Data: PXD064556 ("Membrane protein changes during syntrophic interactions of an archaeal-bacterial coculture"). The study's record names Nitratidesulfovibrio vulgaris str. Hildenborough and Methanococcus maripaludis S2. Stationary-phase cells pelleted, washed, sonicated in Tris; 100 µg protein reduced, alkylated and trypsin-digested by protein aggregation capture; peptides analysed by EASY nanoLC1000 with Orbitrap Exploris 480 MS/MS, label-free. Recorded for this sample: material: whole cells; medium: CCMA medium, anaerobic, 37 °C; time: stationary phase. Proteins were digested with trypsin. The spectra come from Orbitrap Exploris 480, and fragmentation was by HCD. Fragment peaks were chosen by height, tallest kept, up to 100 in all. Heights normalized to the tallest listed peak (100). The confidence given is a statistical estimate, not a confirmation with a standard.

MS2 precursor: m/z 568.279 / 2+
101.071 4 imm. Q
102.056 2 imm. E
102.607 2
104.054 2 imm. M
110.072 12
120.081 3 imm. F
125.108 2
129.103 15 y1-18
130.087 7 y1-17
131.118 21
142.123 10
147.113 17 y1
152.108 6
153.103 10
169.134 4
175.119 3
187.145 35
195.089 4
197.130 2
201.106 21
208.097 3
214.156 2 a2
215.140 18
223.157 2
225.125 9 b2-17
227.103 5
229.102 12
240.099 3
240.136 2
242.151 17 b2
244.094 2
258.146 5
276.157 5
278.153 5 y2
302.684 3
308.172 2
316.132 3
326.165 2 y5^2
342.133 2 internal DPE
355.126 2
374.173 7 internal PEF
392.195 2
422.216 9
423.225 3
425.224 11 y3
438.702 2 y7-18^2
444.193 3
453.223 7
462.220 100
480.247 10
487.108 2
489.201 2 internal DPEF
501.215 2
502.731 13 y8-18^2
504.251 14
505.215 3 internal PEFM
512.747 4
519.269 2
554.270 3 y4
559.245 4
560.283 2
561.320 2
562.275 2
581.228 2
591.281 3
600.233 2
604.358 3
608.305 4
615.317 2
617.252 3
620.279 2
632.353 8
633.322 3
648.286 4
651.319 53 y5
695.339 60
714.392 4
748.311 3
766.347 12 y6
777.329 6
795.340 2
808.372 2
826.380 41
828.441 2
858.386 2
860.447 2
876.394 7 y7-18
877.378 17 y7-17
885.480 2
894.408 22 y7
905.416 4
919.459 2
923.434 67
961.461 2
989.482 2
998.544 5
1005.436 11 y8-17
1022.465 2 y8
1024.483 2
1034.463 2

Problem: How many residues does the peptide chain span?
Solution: The peptide is 9 residues long.

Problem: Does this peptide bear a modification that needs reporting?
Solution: No modification to report.

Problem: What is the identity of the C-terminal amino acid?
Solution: It is lysine (K).

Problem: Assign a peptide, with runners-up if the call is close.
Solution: LQQDPEFMK 99%

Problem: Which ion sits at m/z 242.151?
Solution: At m/z 242.151 the ion is b2, which denotes the first 2 residues (LQ), charge 1+.

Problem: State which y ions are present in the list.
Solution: y1, y2, y3, y4, y5, y6, y7 and y8.

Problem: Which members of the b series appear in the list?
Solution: b2.

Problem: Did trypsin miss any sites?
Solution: No missed sites.